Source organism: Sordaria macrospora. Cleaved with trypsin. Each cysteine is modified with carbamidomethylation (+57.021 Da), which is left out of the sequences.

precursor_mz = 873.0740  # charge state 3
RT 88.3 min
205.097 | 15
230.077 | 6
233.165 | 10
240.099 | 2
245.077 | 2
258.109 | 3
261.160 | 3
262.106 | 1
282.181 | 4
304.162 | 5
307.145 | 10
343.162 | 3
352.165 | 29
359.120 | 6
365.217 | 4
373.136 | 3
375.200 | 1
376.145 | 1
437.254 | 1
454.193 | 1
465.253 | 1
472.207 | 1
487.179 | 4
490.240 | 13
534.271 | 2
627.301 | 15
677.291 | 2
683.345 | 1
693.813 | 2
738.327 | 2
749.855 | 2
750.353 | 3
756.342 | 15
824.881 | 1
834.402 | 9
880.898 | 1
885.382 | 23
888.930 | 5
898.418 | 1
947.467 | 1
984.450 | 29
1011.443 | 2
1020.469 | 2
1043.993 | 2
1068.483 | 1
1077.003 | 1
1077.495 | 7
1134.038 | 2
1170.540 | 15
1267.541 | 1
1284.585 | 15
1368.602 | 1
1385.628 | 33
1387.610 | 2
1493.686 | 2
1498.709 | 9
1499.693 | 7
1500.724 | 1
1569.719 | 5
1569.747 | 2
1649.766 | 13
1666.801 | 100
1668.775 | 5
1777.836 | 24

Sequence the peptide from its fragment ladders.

The neutral mass calculated from the precursor m/z 873.0740 and charge 3+ is 2616.200 Da.

y ladder from the C-terminus, baseline water + proton = 19.018:
y2 304.162: +285.144 = a gap that may be E + R, or V + W (this step gives no order)
y3 490.240: +186.078 = W
y4 627.301: +137.061 = H
y5 756.342: +129.041 = E
y6 885.382: +129.040 = E
y7 984.450: +99.068 = V
y8 1170.540: +186.090 = W
y9 1284.585: +114.045 = N
y10 1385.628: +101.043 = T
y11 1498.709: +113.081 = L/I
y12 1569.747: +71.038 = A
y13 1666.801: +97.054 = P
Subtract the last y ion from the whole peptide (MH+): 950.41 = a gap (residues unknown)

b ladder (N-terminus first), start = proton (1.007):
b2 205.097: +204.090 = a gap that may be F + G (this step gives no order)
b3 352.165: +147.068 = F
b4 465.253: +113.088 = L/I

Between the cleavages of b 465.253 and y 1666.801, by the precursor mass: 486.16 = a gap (residues unknown)

Combined: <gap 204.090>FL<gap 486.16>PALTNWVEEHW<gap 285.144>. These steps give only the mass of each gap. L = Leu or Ile.

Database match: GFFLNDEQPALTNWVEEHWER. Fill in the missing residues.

- GF: calculated 204.090, observed 204.090
- NDEQ: calculated 486.171, observed 486.16
- ER: calculated 285.144, observed 285.144
Its calculated mass is 2616.203 Da, and the precursor gives 2616.200.

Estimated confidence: firm, 99%
Peaks accounted for:
1666.801 → y13
1385.628 → y10
984.450 → y7
352.165 → b3
1777.836 → y14-NH3
885.382 → y6
627.301 → y4
1284.585 → y9
205.097 → b2
756.342 → y5
1170.540 → y8
1649.766 → y13-NH3
490.240 → y3
233.165 → internal FL-CO
1498.709 → y11
230.077 → internal ND
359.120 → internal NDE
888.930 → y14-H2O^2+
304.162 → y2
487.179 → internal NDEQ
282.181 → internal PAL
258.109 → internal EQ
261.160 → internal FL
373.136 → internal DEQ
343.162 → internal LND
1569.747 → y12
245.077 → internal DE
677.291 → b6-NH3
240.099 → internal EQ-H2O
1011.443 → y16-NH3^2+
738.327 → y5-H2O
749.855 → y11^2+
1368.602 → y10-NH3
472.207 → internal LNDE
1267.541 → y9-NH3
375.200 → internal FLN
465.253 → b4
1068.483 → y17-NH3^2+
437.254 → a4
1077.003 → y17^2+